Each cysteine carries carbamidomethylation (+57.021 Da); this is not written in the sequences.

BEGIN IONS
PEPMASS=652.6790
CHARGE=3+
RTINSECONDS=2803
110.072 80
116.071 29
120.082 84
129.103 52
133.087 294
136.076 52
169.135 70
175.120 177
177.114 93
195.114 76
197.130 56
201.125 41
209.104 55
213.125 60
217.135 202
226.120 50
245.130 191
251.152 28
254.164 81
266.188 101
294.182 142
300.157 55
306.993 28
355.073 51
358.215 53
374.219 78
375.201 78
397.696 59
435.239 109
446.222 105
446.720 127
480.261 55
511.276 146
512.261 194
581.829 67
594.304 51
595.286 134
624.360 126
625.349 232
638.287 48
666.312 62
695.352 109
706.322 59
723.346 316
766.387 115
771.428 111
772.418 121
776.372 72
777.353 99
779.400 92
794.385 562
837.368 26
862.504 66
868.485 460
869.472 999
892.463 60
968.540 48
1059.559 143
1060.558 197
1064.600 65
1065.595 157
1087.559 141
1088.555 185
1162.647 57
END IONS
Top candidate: RPPENEAPPVPFLHAQ[+0.9840]R
Probability correct: 99%
Mods: deamidation on Q16; Chemical formula: C88H134N26O25; Calculated monoisotopic mass: 1955.0013 Da; Share of listed intensity explained: 66%; Cleavages seen: 13 of 16; Source protein: GPI-anchor transamidase component PIGT (PIGT, Q969N2); Taxon: Homo sapiens; Observed mass: 1955.015 Da; Order not fixed by the main ion series: R1-P2, P3-E4, A15-Q16
Fragment matches: {"y(7)": 869.472, "b(7)": 794.385, "b(6)": 723.346, "y(5)": 625.349, "PF-CO internal": 217.135, "y(4)": 512.261, "PF internal": 245.130, "b(10) isotope": 1088.555, "y(1)": 175.120, "y(9)": 1065.595, "PPV internal": 294.182, "b(10)": 1087.559, "y(6)": 772.418, "a(7)": 766.387, "y(7)++": 435.239, "a(6)": 695.352, "b(8)++": 446.222, "b(7)-NH3": 777.353, "imm(F)": 120.082, "b(2)": 254.164, "imm(H)": 110.072, "y(3)": 375.201, "PP internal": 195.114, "b(7)-H2O": 776.372, "PV-CO internal": 169.135, "y(10)++": 581.829, "b(6)-NH3": 706.322, "b(7)++": 397.696, "y(10)": 1162.647, "PV internal": 197.130, "b(4)": 480.261, "HA internal": 209.104, "PFL internal": 358.215, "b(5)": 594.304, "y(8)": 968.540, "PPENEA internal": 638.287, "LH internal": 251.152}

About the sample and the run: The biological source of the sample is Homo sapiens. Protease: trypsin. Fragmentation type: HCD.